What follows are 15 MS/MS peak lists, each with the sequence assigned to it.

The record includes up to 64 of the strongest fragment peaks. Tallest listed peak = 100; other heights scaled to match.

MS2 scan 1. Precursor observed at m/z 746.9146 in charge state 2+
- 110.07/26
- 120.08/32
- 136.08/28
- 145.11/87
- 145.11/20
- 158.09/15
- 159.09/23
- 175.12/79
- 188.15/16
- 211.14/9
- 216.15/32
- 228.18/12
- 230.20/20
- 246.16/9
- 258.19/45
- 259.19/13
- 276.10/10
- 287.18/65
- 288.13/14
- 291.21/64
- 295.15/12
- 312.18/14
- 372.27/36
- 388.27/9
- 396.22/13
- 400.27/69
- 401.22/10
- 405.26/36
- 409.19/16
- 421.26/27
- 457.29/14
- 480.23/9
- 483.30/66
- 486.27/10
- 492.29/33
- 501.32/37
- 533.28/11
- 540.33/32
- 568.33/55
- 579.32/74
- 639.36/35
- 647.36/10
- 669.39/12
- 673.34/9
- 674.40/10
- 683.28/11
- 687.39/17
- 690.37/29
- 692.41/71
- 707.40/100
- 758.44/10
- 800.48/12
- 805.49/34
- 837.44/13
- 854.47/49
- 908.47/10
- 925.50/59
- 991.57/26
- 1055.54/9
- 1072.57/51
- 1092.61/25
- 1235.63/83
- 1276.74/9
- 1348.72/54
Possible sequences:
#1 [iTRAQ4plex]-IYFAFPLANHR | near certain, 99%
Theoretical neutral mass: 1491.8109 Da; Precursor mass error: +2.5 ppm; Matched intensity: 50%; Protein: GPI inositol-deacylase (Pgap1, Q3UUQ7)
Explained peaks: y1 at 175.12, y2 at 312.18, y6 at 707.40, y7 at 854.47, y8 at 925.50, y9 at 1072.57, y10 at 1235.63, b1 at 258.19, b2 at 421.26, b3 at 568.33, b4 at 639.36, y1-NH3 at 158.09, y2-NH3 at 295.15, y3-NH3 at 409.19, y4-NH3 at 480.23, y6-NH3 at 690.37, y7-NH3 at 837.44, y8-NH3 at 908.47, y9-NH3 at 1055.54, a1 at 230.20, a3 at 540.33, internal PL at 211.14, internal PLAN at 396.22, internal PLANH at 533.28, H immonium at 110.07, F immonium at 120.08, Y immonium at 136.08, cleaved tag at 145.11

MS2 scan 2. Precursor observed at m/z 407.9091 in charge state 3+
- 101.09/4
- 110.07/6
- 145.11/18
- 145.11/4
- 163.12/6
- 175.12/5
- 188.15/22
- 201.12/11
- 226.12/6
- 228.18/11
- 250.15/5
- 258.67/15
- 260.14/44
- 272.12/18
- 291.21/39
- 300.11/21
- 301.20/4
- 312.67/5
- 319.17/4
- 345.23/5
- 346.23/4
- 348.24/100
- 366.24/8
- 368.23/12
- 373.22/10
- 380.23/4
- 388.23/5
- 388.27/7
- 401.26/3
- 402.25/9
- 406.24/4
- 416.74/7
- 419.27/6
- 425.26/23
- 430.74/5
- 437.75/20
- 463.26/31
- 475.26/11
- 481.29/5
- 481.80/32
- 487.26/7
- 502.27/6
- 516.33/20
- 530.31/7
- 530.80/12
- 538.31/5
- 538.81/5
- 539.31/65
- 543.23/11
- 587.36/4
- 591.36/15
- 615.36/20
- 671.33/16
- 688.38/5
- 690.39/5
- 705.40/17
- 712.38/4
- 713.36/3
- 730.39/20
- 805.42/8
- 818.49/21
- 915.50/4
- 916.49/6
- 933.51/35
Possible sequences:
#1 [iTRAQ4plex]-DLNK[iTRAQ4plex]DGK[iTRAQ4plex] | near certain, 99%
Theoretical neutral mass: 1220.7090 Da; Precursor mass error: -2.9 ppm; Matched intensity: 43%
Explained peaks: y1 at 291.21, y2 at 348.24, y3 at 463.26, y4^2 at 368.23, y5^2 at 425.26, y6^2 at 481.80, b1 at 260.14, b2 at 373.22, b3 at 487.26, b4^2 at 380.23, b5^2 at 437.75, y5-NH3^2 at 416.74, a2 at 345.23, internal NK[iTRAQ4plex]D at 502.27, internal LNK[iTRAQ4plex]D at 615.36, cleaved tag at 145.11

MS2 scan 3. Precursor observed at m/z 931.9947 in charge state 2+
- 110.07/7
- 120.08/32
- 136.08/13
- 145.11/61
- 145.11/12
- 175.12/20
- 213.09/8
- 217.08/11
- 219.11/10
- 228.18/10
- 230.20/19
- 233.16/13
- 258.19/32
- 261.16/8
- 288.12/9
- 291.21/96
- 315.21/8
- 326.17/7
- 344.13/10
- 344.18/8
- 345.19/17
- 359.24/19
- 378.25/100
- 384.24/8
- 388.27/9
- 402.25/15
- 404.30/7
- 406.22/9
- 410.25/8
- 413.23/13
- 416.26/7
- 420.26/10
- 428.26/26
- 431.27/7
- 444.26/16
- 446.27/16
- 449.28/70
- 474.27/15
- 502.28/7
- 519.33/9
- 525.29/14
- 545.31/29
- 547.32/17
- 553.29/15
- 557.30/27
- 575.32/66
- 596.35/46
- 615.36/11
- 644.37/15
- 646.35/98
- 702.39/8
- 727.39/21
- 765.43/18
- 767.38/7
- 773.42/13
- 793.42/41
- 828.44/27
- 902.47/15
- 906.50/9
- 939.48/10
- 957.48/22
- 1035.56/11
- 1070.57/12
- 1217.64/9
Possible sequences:
#1 [iTRAQ4plex]-LTSEAFIETMFASK[iTRAQ4plex] | near certain, 99%
Theoretical neutral mass: 1861.9739 Da; Precursor mass error: +0.5 ppm; Matched intensity: 73%; Protein: Xaa-Pro aminopeptidase 3 (Xpnpep3, B7ZMP1)
Explained peaks: y1 at 291.21, y2 at 378.25, y3 at 449.28, y4 at 596.35, y5 at 727.39, y6 at 828.44, y7 at 957.48, y8 at 1070.57, y9 at 1217.64, b1 at 258.19, b2 at 359.24, b3 at 446.27, b4 at 575.32, b5 at 646.35, b6 at 793.42, b7 at 906.50, b8 at 1035.56, y3-H2O at 431.27, y7-H2O at 939.48, b3-H2O at 428.26, b4-H2O at 557.30, a1 at 230.20, a4 at 547.32, a6 at 765.43, internal SE at 217.08, internal AF at 219.11, internal FI-CO at 233.16, internal FI at 261.16, internal SEA at 288.12, internal IET-H2O at 326.17, internal IET at 344.18, F immonium at 120.08, cleaved tag at 145.11

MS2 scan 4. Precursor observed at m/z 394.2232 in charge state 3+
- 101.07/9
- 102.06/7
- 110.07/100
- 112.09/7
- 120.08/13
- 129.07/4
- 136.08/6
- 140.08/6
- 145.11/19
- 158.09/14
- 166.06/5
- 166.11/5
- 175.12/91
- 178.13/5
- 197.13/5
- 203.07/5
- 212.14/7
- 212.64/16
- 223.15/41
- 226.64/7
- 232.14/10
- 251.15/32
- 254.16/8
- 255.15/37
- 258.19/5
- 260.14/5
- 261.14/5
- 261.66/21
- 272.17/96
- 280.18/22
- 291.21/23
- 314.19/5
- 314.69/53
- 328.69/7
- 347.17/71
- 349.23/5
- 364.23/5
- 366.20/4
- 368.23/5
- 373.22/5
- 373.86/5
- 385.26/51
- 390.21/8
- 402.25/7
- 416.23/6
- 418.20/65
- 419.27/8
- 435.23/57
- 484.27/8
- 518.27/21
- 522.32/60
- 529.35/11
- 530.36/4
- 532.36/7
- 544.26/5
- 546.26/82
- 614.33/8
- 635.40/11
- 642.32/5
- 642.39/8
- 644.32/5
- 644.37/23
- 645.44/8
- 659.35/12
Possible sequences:
#1 [iTRAQ4plex]-SDAQIHIPR | near certain, 99%
Theoretical neutral mass: 1179.6482 Da; Precursor mass error: -0.4 ppm; Matched intensity: 69%; Protein: Alpha-1-antitrypsin 1-4 (Serpina1d, Q00897)
Explained peaks: y1 at 175.12, y2 at 272.17, y3 at 385.26, y4 at 522.32, y4^2 at 261.66, y5 at 635.40, b1 at 232.14, b2 at 347.17, b3 at 418.20, b4 at 546.26, b5 at 659.35, y1-NH3 at 158.09, y2-H2O at 254.16, y2-NH3 at 255.15, y3-NH3 at 368.23, b5-NH3 at 642.32, a3 at 390.21, a4 at 518.27, internal IH-CO at 223.15, internal IH at 251.15, internal IHI at 364.23, Q immonium at 101.07, H immonium at 110.07, R-NH3 immonium at 112.09, cleaved tag at 145.11

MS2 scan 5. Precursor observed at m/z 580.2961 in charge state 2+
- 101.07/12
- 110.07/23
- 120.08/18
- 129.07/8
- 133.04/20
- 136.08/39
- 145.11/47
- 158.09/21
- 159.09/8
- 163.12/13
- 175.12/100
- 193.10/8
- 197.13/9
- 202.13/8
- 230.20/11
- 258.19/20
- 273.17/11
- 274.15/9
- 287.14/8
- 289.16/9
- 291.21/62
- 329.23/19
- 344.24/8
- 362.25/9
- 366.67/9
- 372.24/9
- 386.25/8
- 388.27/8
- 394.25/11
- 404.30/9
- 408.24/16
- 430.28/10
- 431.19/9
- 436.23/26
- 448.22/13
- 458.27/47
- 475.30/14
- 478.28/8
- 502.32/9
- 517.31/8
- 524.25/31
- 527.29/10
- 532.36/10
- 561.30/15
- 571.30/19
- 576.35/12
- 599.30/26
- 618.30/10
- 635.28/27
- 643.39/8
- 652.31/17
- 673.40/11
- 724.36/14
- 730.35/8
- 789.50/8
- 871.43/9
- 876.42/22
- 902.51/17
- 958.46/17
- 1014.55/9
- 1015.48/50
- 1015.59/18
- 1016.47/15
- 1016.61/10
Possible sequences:
#1 [iTRAQ4plex]-GSFYITGDR | near certain, 99%
Theoretical neutral mass: 1158.5791 Da; Precursor mass error: -1.3 ppm; Matched intensity: 37%; Protein: Acyl-coenzyme A synthetase ACSM3, mitochondrial (Acsm3, Q3UNX5)
Explained peaks: y1 at 175.12, y4 at 448.22, y5 at 561.30, y6 at 724.36, y7 at 871.43, y8 at 958.46, b1 at 202.13, b2 at 289.16, b3 at 436.23, b4 at 599.30, y1-NH3 at 158.09, y4-NH3 at 431.19, a3 at 408.24, a4 at 571.30, F immonium at 120.08, Y immonium at 136.08, cleaved tag at 145.11

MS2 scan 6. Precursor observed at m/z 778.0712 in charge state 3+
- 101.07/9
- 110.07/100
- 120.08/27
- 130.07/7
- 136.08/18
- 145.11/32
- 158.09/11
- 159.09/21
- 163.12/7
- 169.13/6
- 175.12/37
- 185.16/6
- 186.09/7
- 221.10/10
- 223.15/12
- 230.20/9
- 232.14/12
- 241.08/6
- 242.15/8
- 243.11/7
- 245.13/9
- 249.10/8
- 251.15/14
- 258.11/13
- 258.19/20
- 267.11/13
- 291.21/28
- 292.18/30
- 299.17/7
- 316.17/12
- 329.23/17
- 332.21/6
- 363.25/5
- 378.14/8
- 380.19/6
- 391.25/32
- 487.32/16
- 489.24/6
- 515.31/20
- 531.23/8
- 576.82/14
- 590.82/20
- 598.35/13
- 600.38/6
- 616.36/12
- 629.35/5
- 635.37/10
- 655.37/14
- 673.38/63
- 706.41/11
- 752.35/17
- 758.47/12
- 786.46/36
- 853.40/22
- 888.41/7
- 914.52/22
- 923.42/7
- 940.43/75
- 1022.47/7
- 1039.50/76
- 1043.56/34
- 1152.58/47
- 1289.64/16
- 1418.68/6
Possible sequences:
#1 [iTRAQ4plex]-LAWTGIQEHLVSTGFNQMR | near certain, 99%
Theoretical neutral mass: 2331.1916 Da; Precursor mass error: +0.1 ppm; Matched intensity: 77%; Protein: Coronin-7 (Coro7, Q9D2V7)
Explained peaks: y1 at 175.12, y6 at 752.35, y7 at 853.40, y8 at 940.43, y9 at 1039.50, y10 at 1152.58, y11 at 1289.64, y12 at 1418.68, b1 at 258.19, b2 at 329.23, b3 at 515.31, b4 at 616.36, b5 at 673.38, b6 at 786.46, b7 at 914.52, b8 at 1043.56, b9^2 at 590.82, y1-NH3 at 158.09, y4-NH3 at 531.23, y9-NH3 at 1022.47, b4-H2O at 598.35, b5-H2O at 655.37, a1 at 230.20, a3 at 487.32, a6 at 758.47, internal HL-CO at 223.15, internal IQ at 242.15, internal NQ at 243.11, internal EH-H2O at 249.10, internal HL at 251.15, internal QE at 258.11, internal EH at 267.11, internal GIQ at 299.17, internal EHL at 380.19, Q immonium at 101.07, H immonium at 110.07, F immonium at 120.08, W immonium at 159.09, cleaved tag at 145.11

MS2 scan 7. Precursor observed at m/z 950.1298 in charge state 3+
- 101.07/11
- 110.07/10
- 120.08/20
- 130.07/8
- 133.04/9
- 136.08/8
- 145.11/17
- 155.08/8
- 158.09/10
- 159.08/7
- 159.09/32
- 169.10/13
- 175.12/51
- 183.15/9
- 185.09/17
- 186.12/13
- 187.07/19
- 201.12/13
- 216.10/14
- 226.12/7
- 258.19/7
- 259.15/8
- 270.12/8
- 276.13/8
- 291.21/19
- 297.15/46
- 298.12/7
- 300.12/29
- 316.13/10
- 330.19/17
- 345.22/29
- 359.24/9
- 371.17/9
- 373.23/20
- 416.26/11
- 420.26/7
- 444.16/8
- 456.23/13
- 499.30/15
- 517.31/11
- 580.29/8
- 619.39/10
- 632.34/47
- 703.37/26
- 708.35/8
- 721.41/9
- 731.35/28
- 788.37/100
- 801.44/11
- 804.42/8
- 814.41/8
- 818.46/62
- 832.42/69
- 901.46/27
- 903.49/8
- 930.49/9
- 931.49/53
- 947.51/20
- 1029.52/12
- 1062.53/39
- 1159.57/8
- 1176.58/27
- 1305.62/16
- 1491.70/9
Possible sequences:
#1 [iTRAQ4plex]-ITGTNAEVMPAQWEFQIGPC[Carbamidomethyl]EGIR | near certain, 99%
Theoretical neutral mass: 2847.3806 Da; Precursor mass error: -4.6 ppm; Matched intensity: 44%; Protein: Glutamine synthetase (Glul, P15105)
Explained peaks: y1 at 175.12, y3 at 345.22, y6 at 731.35, y7 at 788.37, y8 at 901.46, y9 at 1029.52, y10 at 1176.58, y11 at 1305.62, y12 at 1491.70, b1 at 258.19, b2 at 359.24, b3 at 416.26, b4 at 517.31, b8 at 930.49, y1-NH3 at 158.09, y10-NH3 at 1159.57, b4-H2O at 499.30, b7-NH3 at 814.41, internal PAQ at 297.15, internal GPC[Carbamidomethyl]E at 444.16, Q immonium at 101.07, F immonium at 120.08, C(cam) immonium at 133.04, W immonium at 159.09, cleaved tag at 145.11

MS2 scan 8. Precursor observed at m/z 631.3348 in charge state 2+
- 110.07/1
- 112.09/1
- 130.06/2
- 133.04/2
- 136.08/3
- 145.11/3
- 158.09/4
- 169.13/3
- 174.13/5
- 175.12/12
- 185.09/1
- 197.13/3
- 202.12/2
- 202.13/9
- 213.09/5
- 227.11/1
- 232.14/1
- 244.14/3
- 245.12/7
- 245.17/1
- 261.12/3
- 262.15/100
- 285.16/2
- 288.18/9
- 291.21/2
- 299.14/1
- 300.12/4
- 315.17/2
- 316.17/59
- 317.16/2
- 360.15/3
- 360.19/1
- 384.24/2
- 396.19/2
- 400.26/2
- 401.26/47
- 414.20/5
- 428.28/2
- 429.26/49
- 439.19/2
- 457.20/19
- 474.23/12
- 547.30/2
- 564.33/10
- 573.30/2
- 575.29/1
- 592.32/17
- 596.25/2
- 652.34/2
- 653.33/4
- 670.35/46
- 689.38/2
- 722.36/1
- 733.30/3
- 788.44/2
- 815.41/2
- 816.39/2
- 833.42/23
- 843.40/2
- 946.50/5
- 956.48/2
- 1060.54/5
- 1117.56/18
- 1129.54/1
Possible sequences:
#1 [iTRAQ4plex]-GNIYPVPDSR | near certain, 99%
Theoretical neutral mass: 1260.6584 Da; Precursor mass error: -2.7 ppm; Matched intensity: 88%; Protein: L-2-hydroxyglutarate dehydrogenase, mitochondrial (L2hgdh, Q91YP0)
Explained peaks: y1 at 175.12, y2 at 262.15, y4 at 474.23, y5 at 573.30, y6 at 670.35, y7 at 833.42, y8 at 946.50, y9 at 1060.54, b1 at 202.13, b2 at 316.17, b3 at 429.26, b4 at 592.32, b5 at 689.38, b6 at 788.44, y1-NH3 at 158.09, y2-H2O at 244.14, y2-NH3 at 245.12, y3-NH3 at 360.15, y4-NH3 at 457.20, y6-H2O at 652.34, y6-NH3 at 653.33, y7-H2O at 815.41, y7-NH3 at 816.39, b4-NH3 at 575.29, a1 at 174.13, a2 at 288.18, a3 at 401.26, a4 at 564.33, internal PV-CO at 169.13, internal PD-CO at 185.09, internal PV at 197.13, internal PD at 213.09, internal YP at 261.12, internal PDS at 300.12, internal YPV at 360.19, R-NH3 immonium at 112.09, Y immonium at 136.08, cleaved tag at 145.11

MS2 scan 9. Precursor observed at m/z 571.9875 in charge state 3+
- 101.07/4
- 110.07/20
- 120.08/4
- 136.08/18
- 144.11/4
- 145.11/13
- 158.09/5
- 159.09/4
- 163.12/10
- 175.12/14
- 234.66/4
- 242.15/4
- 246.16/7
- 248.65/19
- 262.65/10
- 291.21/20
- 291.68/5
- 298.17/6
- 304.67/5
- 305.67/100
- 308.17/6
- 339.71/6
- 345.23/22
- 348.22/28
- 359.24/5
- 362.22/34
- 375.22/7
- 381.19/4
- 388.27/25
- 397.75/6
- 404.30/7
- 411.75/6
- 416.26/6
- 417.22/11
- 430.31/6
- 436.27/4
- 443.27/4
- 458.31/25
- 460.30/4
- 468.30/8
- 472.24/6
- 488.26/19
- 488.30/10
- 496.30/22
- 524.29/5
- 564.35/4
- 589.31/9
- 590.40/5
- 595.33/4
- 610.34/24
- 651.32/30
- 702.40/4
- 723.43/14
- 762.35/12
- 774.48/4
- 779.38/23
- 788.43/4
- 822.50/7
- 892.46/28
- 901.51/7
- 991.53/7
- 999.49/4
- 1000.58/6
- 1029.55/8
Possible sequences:
#1 [iTRAQ4plex]-TLHNLVIQYAGQGR | near certain, 99%
Theoretical neutral mass: 1712.9444 Da; Precursor mass error: -2.2 ppm; Matched intensity: 59%; Protein: Kinesin light chain 3 (Klc3, Q91W40)
Explained peaks: y1 at 175.12, y4 at 417.22, y5 at 488.26, y6 at 651.32, y7 at 779.38, y8 at 892.46, y9 at 991.53, b1 at 246.16, b2 at 359.24, b3 at 496.30, b3^2 at 248.65, b4 at 610.34, b4^2 at 305.67, b5 at 723.43, b5^2 at 362.22, b6 at 822.50, b6^2 at 411.75, y1-NH3 at 158.09, y7-NH3 at 762.35, a3 at 468.30, internal IQ at 242.15, Q immonium at 101.07, H immonium at 110.07, Y immonium at 136.08, cleaved tag at 145.11

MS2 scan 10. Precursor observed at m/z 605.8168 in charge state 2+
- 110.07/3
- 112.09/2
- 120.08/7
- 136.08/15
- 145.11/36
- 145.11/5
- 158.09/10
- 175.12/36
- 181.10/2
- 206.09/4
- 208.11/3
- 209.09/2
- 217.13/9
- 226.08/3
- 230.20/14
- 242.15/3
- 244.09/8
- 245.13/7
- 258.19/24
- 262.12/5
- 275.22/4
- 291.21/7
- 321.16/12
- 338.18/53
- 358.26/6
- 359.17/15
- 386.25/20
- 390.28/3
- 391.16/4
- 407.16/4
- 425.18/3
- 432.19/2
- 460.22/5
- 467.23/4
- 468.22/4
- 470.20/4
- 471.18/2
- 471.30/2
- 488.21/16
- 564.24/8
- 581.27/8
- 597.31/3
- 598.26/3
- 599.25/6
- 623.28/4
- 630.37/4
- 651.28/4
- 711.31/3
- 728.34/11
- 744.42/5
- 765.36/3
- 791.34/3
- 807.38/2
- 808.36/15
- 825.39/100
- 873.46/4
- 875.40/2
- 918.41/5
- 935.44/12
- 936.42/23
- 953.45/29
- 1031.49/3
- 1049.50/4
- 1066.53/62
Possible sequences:
#1 [iTRAQ4plex]-LQPFNEYR | near certain, 99%
Theoretical neutral mass: 1209.6264 Da; Precursor mass error: -6.1 ppm; Matched intensity: 78%; Protein: Prostaglandin G/H synthase 1 (Ptgs1, P22437)
Explained peaks: y1 at 175.12, y2 at 338.18, y3 at 467.23, y4 at 581.27, y5 at 728.34, y6 at 825.39, y7 at 953.45, b1 at 258.19, b2 at 386.25, b4 at 630.37, b5 at 744.42, b6 at 873.46, y1-NH3 at 158.09, y2-NH3 at 321.16, y4-NH3 at 564.24, y5-NH3 at 711.31, y6-H2O at 807.38, y6-NH3 at 808.36, y7-H2O at 935.44, y7-NH3 at 936.42, y7-H2O^2 at 468.22, a1 at 230.20, a2 at 358.26, parent-NH3^2 at 597.31, internal PF-CO at 217.13, internal NE-H2O at 226.08, internal NE at 244.09, internal PF at 245.13, internal FN at 262.12, internal PFN at 359.17, internal FNE at 391.16, internal NEY at 407.16, internal PFNE at 488.21, internal PFNEY at 651.28, R-NH3 immonium at 112.09, F immonium at 120.08, Y immonium at 136.08, cleaved tag at 145.11

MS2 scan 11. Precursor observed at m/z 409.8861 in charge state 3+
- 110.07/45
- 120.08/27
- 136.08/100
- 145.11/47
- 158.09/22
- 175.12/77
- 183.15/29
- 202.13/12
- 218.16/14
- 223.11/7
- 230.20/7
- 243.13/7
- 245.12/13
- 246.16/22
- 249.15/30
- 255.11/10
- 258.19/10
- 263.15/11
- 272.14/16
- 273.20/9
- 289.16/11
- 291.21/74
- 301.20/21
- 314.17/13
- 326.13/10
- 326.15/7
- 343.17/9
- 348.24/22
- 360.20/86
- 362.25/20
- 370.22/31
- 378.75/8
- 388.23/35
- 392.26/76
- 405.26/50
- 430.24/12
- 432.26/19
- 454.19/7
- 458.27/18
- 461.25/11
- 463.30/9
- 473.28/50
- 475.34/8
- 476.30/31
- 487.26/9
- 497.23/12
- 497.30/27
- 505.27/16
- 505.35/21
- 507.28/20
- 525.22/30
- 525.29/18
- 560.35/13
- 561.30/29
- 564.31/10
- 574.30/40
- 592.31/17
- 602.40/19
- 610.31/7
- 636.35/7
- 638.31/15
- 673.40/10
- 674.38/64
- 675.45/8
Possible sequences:
#1 [iTRAQ4plex]-TTTGSYIANR | near certain, 99%
Theoretical neutral mass: 1226.6377 Da; Precursor mass error: -1.0 ppm; Matched intensity: 37%; Protein: Proteasome subunit beta type-6 (Psmb6, Q60692)
Explained peaks: y1 at 175.12, y2 at 289.16, y3 at 360.20, y4 at 473.28, y5 at 636.35, b1 at 246.16, b4 at 505.27, b5 at 592.31, y1-NH3 at 158.09, y2-NH3 at 272.14, y3-NH3 at 343.17, b3-H2O at 430.24, b4-H2O at 487.26, b5-H2O at 574.30, a1 at 218.16, a5 at 564.31, Y immonium at 136.08, cleaved tag at 145.11

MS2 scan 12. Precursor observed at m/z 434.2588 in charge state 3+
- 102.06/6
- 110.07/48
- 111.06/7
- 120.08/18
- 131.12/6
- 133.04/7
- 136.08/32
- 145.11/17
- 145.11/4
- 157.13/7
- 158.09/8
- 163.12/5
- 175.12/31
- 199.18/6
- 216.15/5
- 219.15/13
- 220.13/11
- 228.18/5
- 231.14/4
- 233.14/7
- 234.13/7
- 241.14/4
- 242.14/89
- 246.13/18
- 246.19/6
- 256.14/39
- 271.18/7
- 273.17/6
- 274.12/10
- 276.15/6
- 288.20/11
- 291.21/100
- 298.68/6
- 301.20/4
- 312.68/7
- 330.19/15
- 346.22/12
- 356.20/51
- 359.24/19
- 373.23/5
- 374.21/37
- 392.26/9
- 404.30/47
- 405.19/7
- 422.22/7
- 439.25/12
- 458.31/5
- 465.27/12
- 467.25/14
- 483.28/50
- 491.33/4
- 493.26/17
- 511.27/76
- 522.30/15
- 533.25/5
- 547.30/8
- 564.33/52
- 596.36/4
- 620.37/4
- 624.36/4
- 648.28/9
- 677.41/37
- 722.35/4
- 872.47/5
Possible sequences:
#1 [iTRAQ4plex]-AGTHILC[Carbamidomethyl]IK[iTRAQ4plex] | near certain, 99%
Theoretical neutral mass: 1299.7577 Da; Precursor mass error: -2.4 ppm; Matched intensity: 59%
Explained peaks: y1 at 291.21, y2 at 404.30, y3 at 564.33, y4 at 677.41, b1 at 216.15, b2 at 273.17, b3 at 374.21, b4 at 511.27, b4^2 at 256.14, b5 at 624.36, b5^2 at 312.68, y3-NH3 at 547.30, b3-H2O at 356.20, b4-H2O at 493.26, a3 at 346.22, a4 at 483.28, a5 at 596.36, internal LC[Carbamidomethyl]-CO at 246.13, internal LC[Carbamidomethyl] at 274.12, H immonium at 110.07, C(cam) immonium at 133.04, cleaved tag at 145.11

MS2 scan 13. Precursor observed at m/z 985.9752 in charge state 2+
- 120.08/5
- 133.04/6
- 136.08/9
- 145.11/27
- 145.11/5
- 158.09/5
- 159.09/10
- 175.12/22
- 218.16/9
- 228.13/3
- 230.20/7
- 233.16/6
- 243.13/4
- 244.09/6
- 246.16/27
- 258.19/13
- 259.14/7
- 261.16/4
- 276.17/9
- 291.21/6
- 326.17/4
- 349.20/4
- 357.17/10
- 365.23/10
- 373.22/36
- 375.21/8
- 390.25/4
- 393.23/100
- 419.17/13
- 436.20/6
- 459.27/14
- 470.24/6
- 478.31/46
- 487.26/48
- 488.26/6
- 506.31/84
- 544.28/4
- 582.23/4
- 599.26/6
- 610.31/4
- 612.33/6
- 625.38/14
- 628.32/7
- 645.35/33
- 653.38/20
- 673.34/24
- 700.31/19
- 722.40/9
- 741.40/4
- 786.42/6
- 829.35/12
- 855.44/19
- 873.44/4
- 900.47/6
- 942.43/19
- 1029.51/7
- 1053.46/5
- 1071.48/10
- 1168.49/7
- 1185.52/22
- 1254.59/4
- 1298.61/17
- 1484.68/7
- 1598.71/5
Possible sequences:
#1 [iTRAQ4plex]-LDNWLNELETYC[Carbamidomethyl]TR | near certain, 99%
Theoretical neutral mass: 1969.9326 Da; Precursor mass error: +1.7 ppm; Matched intensity: 53%; Protein: Ras-related protein Rab-18 (Rab18, P35293)
Explained peaks: y1 at 175.12, y2 at 276.17, y3 at 436.20, y4 at 599.26, y5 at 700.31, y6 at 829.35, y7 at 942.43, y8 at 1071.48, y9 at 1185.52, y10 at 1298.61, y11 at 1484.68, y12 at 1598.71, b1 at 258.19, b2 at 373.22, b3 at 487.26, b4 at 673.34, b5 at 786.42, b6 at 900.47, b7 at 1029.51, y1-NH3 at 158.09, y2-NH3 at 259.14, y3-NH3 at 419.17, y4-NH3 at 582.23, y8-H2O at 1053.46, y9-NH3 at 1168.49, b3-NH3 at 470.24, a1 at 230.20, a3 at 459.27, a4 at 645.35, internal LN at 228.13, internal EL at 243.13, internal NE at 244.09, internal LNE at 357.17, C(cam) immonium at 133.04, Y immonium at 136.08, W immonium at 159.09, cleaved tag at 145.11

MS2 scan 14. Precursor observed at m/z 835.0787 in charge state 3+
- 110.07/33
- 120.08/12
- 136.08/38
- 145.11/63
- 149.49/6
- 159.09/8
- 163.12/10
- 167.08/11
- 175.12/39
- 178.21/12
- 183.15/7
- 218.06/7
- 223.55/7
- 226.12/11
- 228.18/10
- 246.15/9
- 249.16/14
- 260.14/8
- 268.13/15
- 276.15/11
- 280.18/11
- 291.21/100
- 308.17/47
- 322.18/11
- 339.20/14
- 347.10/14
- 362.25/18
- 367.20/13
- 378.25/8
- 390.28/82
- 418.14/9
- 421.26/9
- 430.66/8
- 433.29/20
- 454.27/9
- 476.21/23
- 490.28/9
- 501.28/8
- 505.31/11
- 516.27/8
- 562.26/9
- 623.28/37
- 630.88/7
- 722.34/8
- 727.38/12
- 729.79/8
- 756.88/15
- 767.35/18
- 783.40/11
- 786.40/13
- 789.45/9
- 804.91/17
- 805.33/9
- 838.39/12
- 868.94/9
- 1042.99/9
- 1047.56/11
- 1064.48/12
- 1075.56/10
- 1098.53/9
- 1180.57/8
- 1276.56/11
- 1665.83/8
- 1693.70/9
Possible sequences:
#1 [iTRAQ4plex]-YIC[Carbamidomethyl]GEAPDYDRSQWLDVK[iTRAQ4plex] | very likely, 90%
Theoretical neutral mass: 2502.2093 Da; Precursor mass error: +2.0 ppm; Matched intensity: 45%; Protein: Glutathione S-transferase Mu 5 (Gstm5, P48774)
Explained peaks: y1 at 291.21, y2 at 390.28, y3 at 505.31, y10^2 at 727.38, y12 at 1665.83, y13^2 at 868.94, y17^2 at 1098.53, b1 at 308.17, b2 at 421.26, b5 at 767.35, b6 at 838.39, y7-H2O^2 at 501.28, a1 at 280.18, internal C[Carbamidomethyl]GE at 347.10, internal C[Carbamidomethyl]GEA at 418.14, Y immonium at 136.08, W immonium at 159.09, cleaved tag at 145.11

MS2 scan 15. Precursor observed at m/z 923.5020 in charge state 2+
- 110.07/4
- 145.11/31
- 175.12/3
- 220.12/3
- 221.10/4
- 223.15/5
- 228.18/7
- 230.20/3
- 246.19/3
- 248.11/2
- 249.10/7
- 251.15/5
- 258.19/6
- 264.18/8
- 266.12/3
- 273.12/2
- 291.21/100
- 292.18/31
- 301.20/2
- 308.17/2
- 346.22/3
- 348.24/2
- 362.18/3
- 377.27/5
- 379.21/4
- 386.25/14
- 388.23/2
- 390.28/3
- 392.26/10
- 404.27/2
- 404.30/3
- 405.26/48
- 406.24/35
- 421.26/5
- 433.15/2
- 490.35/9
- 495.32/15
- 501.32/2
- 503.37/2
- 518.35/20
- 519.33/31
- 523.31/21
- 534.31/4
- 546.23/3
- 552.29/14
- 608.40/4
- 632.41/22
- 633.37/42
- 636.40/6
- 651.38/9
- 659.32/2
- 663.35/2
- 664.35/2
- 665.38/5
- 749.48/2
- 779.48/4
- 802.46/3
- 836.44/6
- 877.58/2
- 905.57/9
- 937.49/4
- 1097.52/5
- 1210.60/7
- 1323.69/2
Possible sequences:
#1 [iTRAQ4plex]-IQHILC[Carbamidomethyl]TGNLC[Carbamidomethyl]TK[iTRAQ4plex] | near certain, 99%
Theoretical neutral mass: 1844.9844 Da; Precursor mass error: +2.7 ppm; Matched intensity: 42%; Protein: Vacuolar protein sorting-associated protein 29 (Vps29, Q9QZ88)
Explained peaks: y1 at 291.21, y2 at 392.26, y3 at 552.29, y4 at 665.38, y6 at 836.44, y7 at 937.49, y8 at 1097.52, y9 at 1210.60, y10 at 1323.69, b1 at 258.19, b2 at 386.25, b3 at 523.31, b4 at 636.40, b5 at 749.48, a1 at 230.20, a3 at 495.32, a4 at 608.40, internal TGN at 273.12, internal QHI at 379.21, internal C[Carbamidomethyl]TGN at 433.15, H immonium at 110.07, cleaved tag at 145.11

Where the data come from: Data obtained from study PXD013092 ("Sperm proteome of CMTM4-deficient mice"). Organism(s): Mus musculus. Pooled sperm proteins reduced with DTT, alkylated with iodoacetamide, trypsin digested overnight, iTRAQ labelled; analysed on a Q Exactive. Recorded for this sample: material: sperm; itraq mix: Cmtm4 knockout and wild type. Protease: trypsin. The instrument used was Q Exactive.